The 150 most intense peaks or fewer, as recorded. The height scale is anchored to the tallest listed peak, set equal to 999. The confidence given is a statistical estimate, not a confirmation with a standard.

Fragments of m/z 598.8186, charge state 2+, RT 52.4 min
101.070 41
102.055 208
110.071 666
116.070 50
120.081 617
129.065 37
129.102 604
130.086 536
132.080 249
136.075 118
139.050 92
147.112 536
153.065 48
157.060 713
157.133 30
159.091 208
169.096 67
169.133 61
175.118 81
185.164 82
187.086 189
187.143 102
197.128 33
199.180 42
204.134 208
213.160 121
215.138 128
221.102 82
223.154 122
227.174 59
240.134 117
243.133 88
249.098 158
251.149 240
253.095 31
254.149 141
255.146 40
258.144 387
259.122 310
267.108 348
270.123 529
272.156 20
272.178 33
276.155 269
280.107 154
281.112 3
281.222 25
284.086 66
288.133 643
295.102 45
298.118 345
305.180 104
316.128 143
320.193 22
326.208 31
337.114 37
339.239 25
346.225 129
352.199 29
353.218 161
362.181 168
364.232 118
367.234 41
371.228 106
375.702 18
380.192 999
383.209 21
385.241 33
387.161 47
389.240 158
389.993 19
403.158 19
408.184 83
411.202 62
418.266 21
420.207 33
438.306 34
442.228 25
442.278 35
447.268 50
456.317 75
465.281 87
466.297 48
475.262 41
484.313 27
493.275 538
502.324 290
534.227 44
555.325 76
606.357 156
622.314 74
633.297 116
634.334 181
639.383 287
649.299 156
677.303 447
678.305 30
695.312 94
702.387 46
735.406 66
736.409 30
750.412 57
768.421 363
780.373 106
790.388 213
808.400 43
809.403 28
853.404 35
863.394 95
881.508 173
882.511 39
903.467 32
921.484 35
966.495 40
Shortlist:
* EWIEHLIEK: firm, 99%
Mods: none | Molecular formula: C56H85N13O16 | Monoisotopic mass: 1195.6237 Da | Precursor mass error: -0.9 ppm | Intensity explained: 52% | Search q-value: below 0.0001 | From protein: ABC transporter domain-containing protein (HMPREF9195_02079, A0AA87NKK6) | Protein positions: 143-151
Explained peaks: 380.192 (int(IEH)), 110.071 (immonium H), 288.133 (a2), 129.102 (y1-H2O), 493.275 (int(IEHL)), 130.086 (y1-NH3), 147.112 (y1), 677.303 (b5-H2O), 258.144 (y2-H2O), 768.421 (y6), 298.118 (b2-H2O), 502.324 (y4), 639.383 (y5), 276.155 (y2), 790.388 (b6-H2O), 102.055 (a1), 159.091 (immonium W), 881.508 (y7), 362.181 (int(IEH-H2O)), 389.240 (y3), 316.128 (b2), 364.232 (int(HLI)), 371.228 (y3-H2O), 695.312 (b5), 411.202 (b3-H2O), 750.412 (y6-H2O), 808.400 (b6), 882.511 (y7+i), 921.484 (b7), 903.467 (b7-H2O), 678.305 (b5-H2O+i), 809.403 (b6+i), 484.313 (y4-H2O), 320.193 (y5(2+))
Apparently also in the isolation window: RDDFVFTIGK (2+, m/z 599.32): 204.134 (y2), 387.161 (b3), 418.266 (y4), 534.227 (b4), 633.297 (b5)

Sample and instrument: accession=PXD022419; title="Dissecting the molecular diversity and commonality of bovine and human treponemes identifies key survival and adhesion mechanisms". Sample details: material: cell pellet. The digestion used trypsin. These spectra were measured on Q Exactive.